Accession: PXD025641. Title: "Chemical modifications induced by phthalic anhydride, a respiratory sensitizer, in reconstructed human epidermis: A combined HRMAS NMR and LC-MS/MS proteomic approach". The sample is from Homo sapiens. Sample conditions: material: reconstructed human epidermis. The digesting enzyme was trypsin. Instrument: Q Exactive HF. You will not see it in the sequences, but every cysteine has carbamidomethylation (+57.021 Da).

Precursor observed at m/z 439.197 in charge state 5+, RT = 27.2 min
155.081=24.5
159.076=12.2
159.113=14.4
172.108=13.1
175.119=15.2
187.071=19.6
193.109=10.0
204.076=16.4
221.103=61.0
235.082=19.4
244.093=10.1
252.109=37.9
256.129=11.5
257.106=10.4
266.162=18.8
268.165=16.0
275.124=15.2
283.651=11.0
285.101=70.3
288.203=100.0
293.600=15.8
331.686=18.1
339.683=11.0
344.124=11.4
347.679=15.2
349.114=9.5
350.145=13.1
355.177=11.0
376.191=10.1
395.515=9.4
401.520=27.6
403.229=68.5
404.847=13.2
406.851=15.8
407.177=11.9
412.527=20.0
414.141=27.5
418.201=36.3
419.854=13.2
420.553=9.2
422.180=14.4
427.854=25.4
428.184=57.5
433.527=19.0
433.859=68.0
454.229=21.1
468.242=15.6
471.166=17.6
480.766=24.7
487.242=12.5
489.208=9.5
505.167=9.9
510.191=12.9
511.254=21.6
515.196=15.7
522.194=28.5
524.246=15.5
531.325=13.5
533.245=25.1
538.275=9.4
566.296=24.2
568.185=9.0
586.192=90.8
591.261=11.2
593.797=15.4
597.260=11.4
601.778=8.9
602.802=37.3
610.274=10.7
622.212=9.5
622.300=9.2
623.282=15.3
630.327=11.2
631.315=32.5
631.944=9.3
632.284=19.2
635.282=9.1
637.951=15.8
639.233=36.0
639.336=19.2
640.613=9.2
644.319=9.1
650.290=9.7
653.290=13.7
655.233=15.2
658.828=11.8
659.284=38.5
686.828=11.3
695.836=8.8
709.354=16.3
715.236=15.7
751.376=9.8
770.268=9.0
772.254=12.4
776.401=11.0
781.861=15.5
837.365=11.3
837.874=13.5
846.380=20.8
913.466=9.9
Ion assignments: b2-CH4SO = 221.103; y3-H2O = 256.129; a2 = 257.106; b2 = 285.101; b5++ = 293.600; b6-H2O++ = 349.114; b3-CH4SO = 350.145; b3 = 414.141; b4 = 471.166; b13+++ = 489.208; b5-CH4SO = 522.194; b5-H2O = 568.185; b5 = 586.192; b17+++ = 597.260; b19+++ = 659.284; y8-H2O = 709.354; b6 = 715.236; b7 = 772.254
Suggested sequence: M(+15.99)HEGDEGPGHHHKPGLGEGTP
Est. probability: 90%
Mods: oxidation on M1 | Elemental formula: C91H134N30O32S | Intensity explained: 24% | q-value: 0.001 | Protein: Protein S100-A9 (S100A9, P06702) | Location: 94-114 | Taxon: Homo sapiens | Observed mass: 2190.949 Da | Residues whose order the peaks leave open: M1-H2, P8-K13, P14-G17, E18-G19, T20-P21
Further peaks fit a co-eluting peptide: NHEEEM(+15.99)KDLR, 3+, precursor 439.54. Ions: y1 = 175.119; b2 = 252.109; y2 = 288.203; y3 = 403.229; b4 = 510.191; y4 = 531.325; b5 = 639.233